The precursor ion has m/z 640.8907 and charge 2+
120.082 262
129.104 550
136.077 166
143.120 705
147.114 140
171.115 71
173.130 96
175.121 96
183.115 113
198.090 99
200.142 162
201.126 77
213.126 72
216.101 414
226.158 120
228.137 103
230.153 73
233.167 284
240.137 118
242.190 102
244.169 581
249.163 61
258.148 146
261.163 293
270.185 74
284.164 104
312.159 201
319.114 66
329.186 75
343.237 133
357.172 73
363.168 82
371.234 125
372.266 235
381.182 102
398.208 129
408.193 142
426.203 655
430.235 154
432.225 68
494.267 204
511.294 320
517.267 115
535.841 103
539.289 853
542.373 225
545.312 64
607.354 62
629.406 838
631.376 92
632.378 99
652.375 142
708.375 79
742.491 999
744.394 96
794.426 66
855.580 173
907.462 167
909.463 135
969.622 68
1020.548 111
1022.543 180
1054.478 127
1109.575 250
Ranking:
1) (-17.03)-QVTNIISGIKPK (prob. 99%)
Mods: cyclisation to pyroglutamate on the N-terminus
Formula: C58H101N15O17
Mass error: +13.2 ppm
Backbone bonds with an ion: 9 of 11
Measured neutral mass: 1279.767 Da
Residues the ladder does not order: Q1-V2, G8-I9
Ions assigned:
m/z 129.104: y1-18
m/z 143.120: internal-GI-28
m/z 147.114: y1
m/z 171.115: internal-GI
m/z 173.130: internal-VT-28
m/z 183.115: a2
m/z 198.090: internal-TN-18
m/z 200.142: internal-NI-28
m/z 201.126: internal-VT
m/z 216.101: internal-TN
m/z 226.158: y2-18
m/z 228.137: internal-NI
m/z 240.137: internal-ISG-18
m/z 242.190: internal-IK
m/z 244.169: y2
m/z 258.148: internal-ISG
m/z 284.164: a3
m/z 312.159: b3
m/z 329.186: internal-TNI
m/z 371.234: internal-IISG
m/z 372.266: y3
m/z 398.208: a4
m/z 408.193: b4-18
m/z 426.203: b4
m/z 511.294: a5
m/z 535.841: y10(2+)
m/z 539.289: b5
m/z 542.373: y5
m/z 629.406: y6
m/z 632.378: prec-17(2+)
m/z 652.375: b6
m/z 742.491: y7
m/z 855.580: y8
m/z 969.622: y9
Probably co-isolated: LFIYNISPADK, 2+, precursor 640.86. Ions: b2 261.163, y4 430.235, y5 517.267, y7 744.394, y8 907.462, y9 1020.548

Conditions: Experimental condition: material: bacterial cells; medium: meat simulation medium; time: exponential growth phase. Peptides were generated by digestion with trypsin. Which instrument and fragmentation? Q Exactive HF-X and HCD.